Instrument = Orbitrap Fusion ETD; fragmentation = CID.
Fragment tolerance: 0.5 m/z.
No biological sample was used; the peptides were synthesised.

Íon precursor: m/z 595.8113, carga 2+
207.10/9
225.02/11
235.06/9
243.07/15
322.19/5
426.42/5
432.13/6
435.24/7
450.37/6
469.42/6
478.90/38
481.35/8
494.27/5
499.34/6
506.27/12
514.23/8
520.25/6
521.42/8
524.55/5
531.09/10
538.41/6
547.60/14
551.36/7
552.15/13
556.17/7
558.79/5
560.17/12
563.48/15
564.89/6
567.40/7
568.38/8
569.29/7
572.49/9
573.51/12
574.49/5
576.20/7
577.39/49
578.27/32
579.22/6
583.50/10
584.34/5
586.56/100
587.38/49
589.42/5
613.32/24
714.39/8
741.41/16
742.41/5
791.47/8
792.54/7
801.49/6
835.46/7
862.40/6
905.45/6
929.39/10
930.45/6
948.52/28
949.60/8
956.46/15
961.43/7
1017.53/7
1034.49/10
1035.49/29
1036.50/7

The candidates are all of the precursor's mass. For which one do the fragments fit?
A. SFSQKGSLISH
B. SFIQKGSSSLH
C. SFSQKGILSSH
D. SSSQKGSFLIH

SFSQKGSLISH, labeled A.

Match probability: 99%
Annotated peaks:
ion	m/z
y_2	243.07
y_6	613.32
y_7	741.41
y_8 2+	435.24
y_9	956.46
y_9 2+	478.90
b_2	235.06
b_3	322.19
b_8	835.46
b_9	948.52
b_10	1035.49
y_2-H2O	225.02
b_4-H2O	432.13
b_5-H2O	560.17
b_10-H2O	1017.53
a_2	207.10
p-H2O 2+	586.56
y_7 isotope	742.41
b_9 isotope	949.60
b_10 isotope	1036.50